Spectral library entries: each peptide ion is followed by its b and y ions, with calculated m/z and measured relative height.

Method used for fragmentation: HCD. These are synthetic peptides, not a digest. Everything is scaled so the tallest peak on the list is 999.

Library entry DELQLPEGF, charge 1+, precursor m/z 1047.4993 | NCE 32
166.086 70 y1
223.108 50 y2
245.077 639 b2
352.150 110 y3
358.161 529 b3
449.203 999 y4
486.219 250 b4
562.287 190 y5
599.304 80 b5

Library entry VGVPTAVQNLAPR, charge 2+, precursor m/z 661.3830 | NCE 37
157.097 140 b2
175.119 100 y1
256.166 50 b3
272.172 290 y2
343.209 210 y3
456.293 120 y4
525.303 40 b6
533.804 200 y10^2
570.336 320 y5
698.394 559 y6
797.463 450 y7
868.500 719 y8
969.548 589 y9
1066.600 999 y10
1222.690 20 y12

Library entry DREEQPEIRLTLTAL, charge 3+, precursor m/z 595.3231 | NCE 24
132.102 260 y1
203.139 190 y2
304.187 30 y3
329.643 20 b5^2
442.691 10 b7^2
563.845 20 y10^2
633.826 10 b10^2
658.279 50 b5
684.349 80 b11^2
740.891 210 b12^2
791.415 559 b13^2
826.934 999 b14^2

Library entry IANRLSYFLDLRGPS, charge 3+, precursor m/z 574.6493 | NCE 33
185.128 80 b2
203.103 40 y2
260.124 40 y3
328.198 20 b6^2
379.214 50 y7^2
409.730 20 b7^2
416.225 110 y4
452.748 10 y8^2
455.272 60 b4
483.264 20 b8^2
529.309 709 y5
568.357 30 b5
634.338 20 y11^2
644.336 999 y6
655.389 210 b6
712.388 10 y12^2
731.912 40 b12^2
757.420 569 y7
760.423 60 b13^2
769.410 230 y13^2
804.928 390 y14^2
818.452 500 b7
904.489 180 y8
965.520 320 b8
1067.552 30 y9
1154.584 10 y10
1193.631 20 b10

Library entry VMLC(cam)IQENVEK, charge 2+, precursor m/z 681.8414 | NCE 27
147.113 90 y1
231.116 999 b2
276.155 120 y2
344.200 210 b3
375.224 60 y3
430.230 10 y7^2
489.267 150 y4
504.231 150 b4
510.245 210 y8^2
566.787 460 y9^2
617.315 50 b5
618.309 270 y5
632.307 130 y10^2
745.374 30 b6
746.368 579 y6
859.452 729 y7
874.416 20 b7
988.459 20 b8
1019.483 949 y8
1087.527 20 b9
1132.567 889 y9
1263.607 80 y10

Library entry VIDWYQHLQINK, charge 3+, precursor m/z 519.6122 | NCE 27
147.113 30 y1
213.160 120 b2
261.156 70 y2
328.187 30 b3
374.240 40 y3
376.724 10 y6^2
502.298 40 y4
522.285 110 y8^2
615.325 170 y9^2
672.838 999 y10^2
729.380 270 y11^2
752.441 80 y6
880.500 50 y7
1043.563 60 y8